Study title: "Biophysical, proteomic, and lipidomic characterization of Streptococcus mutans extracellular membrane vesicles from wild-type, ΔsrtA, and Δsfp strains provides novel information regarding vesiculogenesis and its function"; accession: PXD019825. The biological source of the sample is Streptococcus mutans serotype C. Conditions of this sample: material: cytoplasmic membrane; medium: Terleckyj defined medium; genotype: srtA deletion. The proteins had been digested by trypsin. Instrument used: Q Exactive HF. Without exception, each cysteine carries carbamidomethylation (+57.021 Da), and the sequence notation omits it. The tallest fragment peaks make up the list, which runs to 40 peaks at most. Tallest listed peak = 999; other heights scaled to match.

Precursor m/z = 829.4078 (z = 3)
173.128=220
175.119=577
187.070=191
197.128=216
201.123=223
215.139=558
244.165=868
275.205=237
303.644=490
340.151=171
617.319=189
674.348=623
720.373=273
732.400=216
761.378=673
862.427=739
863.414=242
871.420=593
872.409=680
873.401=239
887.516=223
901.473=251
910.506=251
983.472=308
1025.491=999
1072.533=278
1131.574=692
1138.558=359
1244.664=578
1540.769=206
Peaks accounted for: 244.165 is y2, 617.319 is y6, 674.348 is y7, 761.378 is y8, 862.427 is y9, 1025.491 is y10, 340.151 is b3-H2O, 983.472 is b9-H2O, 215.139 is a2
Suggested sequence: ELDSSELNLAYIIYTSGSTGQPK
Reliability: 0.90
Formula: C109H172N26O40; Mass error: -8.4 ppm; Matched intensity: 41%; Bond coverage: 6 of 22; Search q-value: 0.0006; From protein: Bacitracin synthetase (bacD, Q8DTJ8); Protein positions: 631-653; Taxon: Streptococcus mutans